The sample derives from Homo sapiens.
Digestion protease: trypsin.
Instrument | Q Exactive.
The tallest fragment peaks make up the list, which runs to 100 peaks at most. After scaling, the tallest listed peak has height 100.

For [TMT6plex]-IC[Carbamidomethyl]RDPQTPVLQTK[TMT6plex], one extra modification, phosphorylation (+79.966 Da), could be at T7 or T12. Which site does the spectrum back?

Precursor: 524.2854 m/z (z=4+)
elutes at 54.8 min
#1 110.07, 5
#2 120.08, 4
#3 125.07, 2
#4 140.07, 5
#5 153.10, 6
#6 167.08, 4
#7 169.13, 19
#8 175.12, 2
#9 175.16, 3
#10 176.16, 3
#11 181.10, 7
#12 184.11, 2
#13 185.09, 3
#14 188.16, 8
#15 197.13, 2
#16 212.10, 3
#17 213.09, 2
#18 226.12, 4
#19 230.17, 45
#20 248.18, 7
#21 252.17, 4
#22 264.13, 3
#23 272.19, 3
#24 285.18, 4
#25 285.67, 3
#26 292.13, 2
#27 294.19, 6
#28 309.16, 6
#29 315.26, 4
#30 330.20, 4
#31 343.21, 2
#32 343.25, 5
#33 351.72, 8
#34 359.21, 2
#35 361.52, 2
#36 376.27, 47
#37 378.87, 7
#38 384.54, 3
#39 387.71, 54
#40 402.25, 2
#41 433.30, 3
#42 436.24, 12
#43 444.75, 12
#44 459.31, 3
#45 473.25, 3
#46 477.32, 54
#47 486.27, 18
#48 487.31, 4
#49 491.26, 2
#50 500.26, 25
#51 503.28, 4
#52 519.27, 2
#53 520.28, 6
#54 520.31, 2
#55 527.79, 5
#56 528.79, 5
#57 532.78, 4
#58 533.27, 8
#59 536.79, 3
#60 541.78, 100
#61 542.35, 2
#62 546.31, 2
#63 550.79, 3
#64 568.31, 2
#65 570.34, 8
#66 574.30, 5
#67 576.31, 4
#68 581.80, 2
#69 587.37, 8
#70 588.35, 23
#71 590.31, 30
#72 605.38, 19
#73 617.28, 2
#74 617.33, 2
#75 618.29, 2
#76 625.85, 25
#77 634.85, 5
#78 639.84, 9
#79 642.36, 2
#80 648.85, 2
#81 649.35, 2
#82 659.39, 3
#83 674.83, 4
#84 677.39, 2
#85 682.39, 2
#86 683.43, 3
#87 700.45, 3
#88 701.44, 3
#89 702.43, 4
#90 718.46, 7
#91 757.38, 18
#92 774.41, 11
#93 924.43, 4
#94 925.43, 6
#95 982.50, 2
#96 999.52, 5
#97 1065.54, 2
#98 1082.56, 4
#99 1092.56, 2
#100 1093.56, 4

When tested against y2 at 477.32, y3 at 605.38 and y4 at 718.46, the placement at T7 holds and the placement at T12 does not. site: T7 | peptide: [TMT6plex]-IC[Carbamidomethyl]RDPQT[Phospho]PVLQTK[TMT6plex].

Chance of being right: 99%
Peak identities: 376.27 is y1, 477.32 is y2, 605.38 is y3, 718.46 is y4, 343.25 is b1, 503.28 is b2, 659.39 is b3, 330.20 is b3 2+, 774.41 is b4, 387.71 is b4 2+, 436.24 is b5 2+, 999.52 is b6, 500.26 is b6 2+, 459.31 is y2-H2O, 587.37 is y3-H2O, 588.35 is y3-NH3, 294.19 is y3-H2O 2+, 700.45 is y4-H2O, 701.44 is y4-NH3, 642.36 is b3-NH3, 757.38 is b4-NH3, 982.50 is b6-NH3, 491.26 is b6-H2O 2+, 1082.56 is b7-H3PO4, 541.78 is b7-H3PO4 2+, 590.31 is b8-H3PO4 2+, 639.84 is b9-H3PO4 2+, 315.26 is a1, 169.13 is PV-CO internal, 185.09 is DP-CO internal, 197.13 is PV internal, 213.09 is DP internal, 226.12 is PQ internal, 230.17 is whole tag